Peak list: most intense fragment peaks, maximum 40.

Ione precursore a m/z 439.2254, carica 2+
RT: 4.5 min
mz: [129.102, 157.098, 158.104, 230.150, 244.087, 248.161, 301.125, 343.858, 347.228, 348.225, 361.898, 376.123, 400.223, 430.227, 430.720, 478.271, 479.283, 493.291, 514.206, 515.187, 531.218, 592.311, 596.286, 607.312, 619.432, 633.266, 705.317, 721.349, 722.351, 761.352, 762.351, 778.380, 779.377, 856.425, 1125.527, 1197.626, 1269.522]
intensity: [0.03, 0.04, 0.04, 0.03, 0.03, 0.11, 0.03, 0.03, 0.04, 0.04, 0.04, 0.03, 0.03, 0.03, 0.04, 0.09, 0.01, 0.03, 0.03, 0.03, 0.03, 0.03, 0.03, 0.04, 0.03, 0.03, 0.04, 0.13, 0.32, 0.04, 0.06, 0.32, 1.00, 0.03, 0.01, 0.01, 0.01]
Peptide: VGNEMVTK
Assignment confidence: secure
Alternative assignments: none found
Formula: C36H64N10O13S
Precursor error: -1.4 ppm
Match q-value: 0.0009
Order not shown by the fragments: T7-K8
Peak labels: 778.380 y7, 721.349 y6, 248.161 y2, 478.271 y4, 157.098 b2, 347.228 y3, 430.720 parent-NH3^2, 761.352 y7-NH3, 607.312 y5, 129.102 a2, 230.150 y2-H2O, 430.227 parent-H2O^2, 514.206 b5-NH3, 531.218 b5

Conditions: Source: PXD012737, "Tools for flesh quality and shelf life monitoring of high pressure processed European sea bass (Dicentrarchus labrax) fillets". The biological material was derived from Dicentrarchus labrax. Sample conditions: run type: pooled QC. Digest: trypsin. Note that the instrument was TripleTOF 5600.